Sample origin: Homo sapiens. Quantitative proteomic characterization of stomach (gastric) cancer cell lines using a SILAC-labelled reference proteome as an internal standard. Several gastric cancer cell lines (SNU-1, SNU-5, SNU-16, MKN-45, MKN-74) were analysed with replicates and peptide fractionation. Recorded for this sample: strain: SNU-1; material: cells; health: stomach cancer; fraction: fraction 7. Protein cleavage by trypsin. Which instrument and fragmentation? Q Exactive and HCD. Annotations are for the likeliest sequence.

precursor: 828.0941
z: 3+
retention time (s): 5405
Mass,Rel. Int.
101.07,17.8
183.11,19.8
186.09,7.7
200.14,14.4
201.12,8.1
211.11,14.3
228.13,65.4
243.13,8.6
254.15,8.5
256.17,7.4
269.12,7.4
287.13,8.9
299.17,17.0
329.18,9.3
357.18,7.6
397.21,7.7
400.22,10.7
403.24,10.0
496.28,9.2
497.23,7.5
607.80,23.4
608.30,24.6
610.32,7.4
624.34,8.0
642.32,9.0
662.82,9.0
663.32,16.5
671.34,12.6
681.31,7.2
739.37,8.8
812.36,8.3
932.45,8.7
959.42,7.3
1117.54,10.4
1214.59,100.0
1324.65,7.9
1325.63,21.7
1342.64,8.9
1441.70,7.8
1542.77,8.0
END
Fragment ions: 256.17 y2, 403.24 y3, 671.34 y5, 932.45 y7, 1117.54 y9, 1214.59 y10, 607.80 y10++, 1342.64 y11, 1542.77 y13, 228.13 b2, 299.17 b3, 400.22 b4, 1325.63 y11-NH3, 662.82 y11-H2O++, 663.32 y11-NH3++, 211.11 b2-NH3, 610.32 b6-NH3, 739.37 b7-NH3, 200.14 a2, 183.11 int TV-H2O, 186.09 int NA, 201.12 int TV, 243.13 int IE, 269.12 int NAT-H2O, 287.13 int NAT, 329.18 int TNI, 357.18 int NIE, 101.07 imm(Q), 608.30 y10++ iso1
Plausible peptides:
- LNATNIELATVQPGQNFHMFTK[Label:13C(6)15N(2)] [high]
Modified residues: a heavy SILAC label on K22
Chemical formula: C104[13C]6H172N28[15N]2O33S
Monoisotopic mass: 2481.2566 Da
Precursor mass error: +1.6 ppm
Explained intensity: 85%
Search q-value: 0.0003
Protein: Proteasome subunit alpha type-5 (PSMA5, P28066)
Protein's organism: Homo sapiens
Residues whose order the peaks leave open: L1-N2, N5-A9, T10-V11, G14-Q15, N16-F17, H18-M19, T21-K22